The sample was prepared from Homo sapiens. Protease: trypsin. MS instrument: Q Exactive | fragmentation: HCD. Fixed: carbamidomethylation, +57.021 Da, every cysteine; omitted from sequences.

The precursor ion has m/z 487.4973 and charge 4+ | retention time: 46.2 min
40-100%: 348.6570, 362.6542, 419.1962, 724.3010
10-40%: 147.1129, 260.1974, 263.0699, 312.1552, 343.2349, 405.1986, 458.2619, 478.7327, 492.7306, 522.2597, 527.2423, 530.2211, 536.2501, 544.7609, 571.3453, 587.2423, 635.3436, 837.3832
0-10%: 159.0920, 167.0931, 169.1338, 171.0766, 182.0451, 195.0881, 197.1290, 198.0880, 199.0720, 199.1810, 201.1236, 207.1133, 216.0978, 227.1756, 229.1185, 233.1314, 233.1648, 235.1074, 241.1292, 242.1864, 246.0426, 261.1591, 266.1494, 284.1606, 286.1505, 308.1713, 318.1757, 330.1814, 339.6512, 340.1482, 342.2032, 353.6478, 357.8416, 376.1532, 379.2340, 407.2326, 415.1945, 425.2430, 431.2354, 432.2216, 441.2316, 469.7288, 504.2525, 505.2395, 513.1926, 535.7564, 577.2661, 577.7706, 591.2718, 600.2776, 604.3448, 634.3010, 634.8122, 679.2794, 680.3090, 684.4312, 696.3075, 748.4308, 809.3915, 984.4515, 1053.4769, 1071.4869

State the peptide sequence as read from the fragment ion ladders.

Precursor m/z = 487.4973, charge = 4+, neutral mass = 1945.960 Da.

y-ion series, C-terminus onward, starting at 19.018 (water plus a proton):
y1 147.1129: +128.0951 = K
y2 260.1974: +113.0845 = L/I
y3 407.2326: +147.0352 = M(+15.99)
y4 522.2597: +115.0271 = D
y5 635.3436: +113.0839 = L/I
y6 748.4308: +113.0872 = L/I
From the last y ion up to MH+: 1198.54 = residues left unassigned

b ladder from the N-terminus, baseline proton = 1.007:
b2 286.1505: +285.1432 = maybe E + R, or V + W; order not shown
b3 415.1945: +129.0440 = E
b4 530.2211: +115.0266 = D
b5 587.2423: +57.0212 = G
b6 724.3010: +137.0587 = H
b7 837.3832: +113.0822 = L/I
b8 984.4515: +147.0683 = F
b9 1071.4869: +87.0354 = S

b 1071.4869 plus y 748.4308 differs from the neutral mass plus two protons by 128.06 = Q

Together the steps give [gap 285.1432]EDGHLFSQLLDM[+15.9949]LK, with each open stretch written as its mass. Leu and Ile weigh the same, so both are written L.

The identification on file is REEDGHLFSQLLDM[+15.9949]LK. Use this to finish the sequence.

RE weighs 285.144, for the gap of 285.1432.
Peptide mass: 1945.957 Da (calculated).

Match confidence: 0.99
Fragment matches:
y1 +K 147.1129
y2 +L 260.1974
y3 +M[+15.9949] 407.2326
y4 +D 522.2597
y5 +L 635.3436
y5(2+) 318.1757
y6 +L 748.4308
b2 +RE 286.1505
b3 +E 415.1945
b4 +D 530.2211
b5 +G 587.2423
b6 +H 724.3010
b6(2+) 362.6542
b7 +L 837.3832
b7(2+) 419.1962
b8 +F 984.4515
b8(2+) 492.7306
b9 +S 1071.4869
b9(2+) 536.2501
b10(2+) +Q 600.2776
y2-H2O 242.1864
y3-CH4SO 343.2349
y4-CH4SO 458.2619
y4-H2O 504.2525
y5-CH4SO 571.3453
y6-CH4SO 684.4312
b4-NH3 513.1926
b6-H2O(2+) 353.6478
b9-H2O 1053.4769
b9-H2O(2+) 527.2423
b10-H2O(2+) 591.2718
a6 696.3075
a7 809.3915
int(GH-CO) 167.0931
int(GH) 195.0881
int(SQ-H2O) 198.0880
int(LL-CO) 199.1810
int(LD-CO) 201.1236
int(FS-CO) 207.1133
int(SQ) 216.0978
int(LL) 227.1756
int(LD) 229.1185
int(LF-CO) 233.1648
int(FS) 235.1074
int(LF) 261.1591
int(DM[+15.9949]) 263.0699
int(GHL) 308.1713
int(LLD) 342.2032
int(LDM[+15.9949]) 376.1532